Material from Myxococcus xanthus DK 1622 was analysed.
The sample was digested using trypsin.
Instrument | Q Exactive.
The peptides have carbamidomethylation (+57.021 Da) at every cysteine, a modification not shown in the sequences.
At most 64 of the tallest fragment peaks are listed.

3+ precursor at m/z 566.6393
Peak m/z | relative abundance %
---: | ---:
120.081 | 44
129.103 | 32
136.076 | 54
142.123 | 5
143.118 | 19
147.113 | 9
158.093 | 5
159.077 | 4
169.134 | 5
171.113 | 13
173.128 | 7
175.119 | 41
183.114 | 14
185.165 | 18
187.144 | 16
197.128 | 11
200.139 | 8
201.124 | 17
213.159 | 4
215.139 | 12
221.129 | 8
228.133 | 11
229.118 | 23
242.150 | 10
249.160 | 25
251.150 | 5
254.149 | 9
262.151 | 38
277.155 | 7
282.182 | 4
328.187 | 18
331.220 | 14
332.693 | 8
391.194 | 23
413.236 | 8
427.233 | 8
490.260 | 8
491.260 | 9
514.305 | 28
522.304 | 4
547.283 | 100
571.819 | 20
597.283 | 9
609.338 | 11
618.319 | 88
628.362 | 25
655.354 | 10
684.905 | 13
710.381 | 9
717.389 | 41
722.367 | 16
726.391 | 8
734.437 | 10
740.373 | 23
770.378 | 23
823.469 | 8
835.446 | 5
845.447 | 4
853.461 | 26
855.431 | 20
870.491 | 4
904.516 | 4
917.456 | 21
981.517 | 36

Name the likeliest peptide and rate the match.
ASLIHSMLQVAGVESR (0.99)

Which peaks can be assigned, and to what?
143.118: internal VA-CO; 158.093: y1-NH3; 159.077: b2; 171.113: internal VA; 173.128: internal SL-CO; 175.119: y1; 183.114: internal SL-H2O; 200.139: internal QV-CO; 201.124: internal SL; 228.133: internal QV; 229.118: internal VE; 242.150: internal LQ; 251.150: internal IH; 254.149: b3-H2O; 262.151: y2; 391.194: y3; 427.233: b8++; 490.260: y4; 491.260: b9++; 522.304: b5; 547.283: y5; 609.338: b6; 618.319: y6; 717.389: y7; 722.367: b7-H2O; 740.373: b7; 835.446: b8-H2O; 845.447: y8; 853.461: b8; 981.517: b9

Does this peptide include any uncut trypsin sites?
The peptide contains none.

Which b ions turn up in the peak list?
b2, b5, b6, b7, b8 and b9.

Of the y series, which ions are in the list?
y1, y2, y3, y4, y5, y6, y7 and y8.

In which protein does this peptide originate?
Conserved domain protein (MXAN_1193, Q1DD21), residues 908 to 923.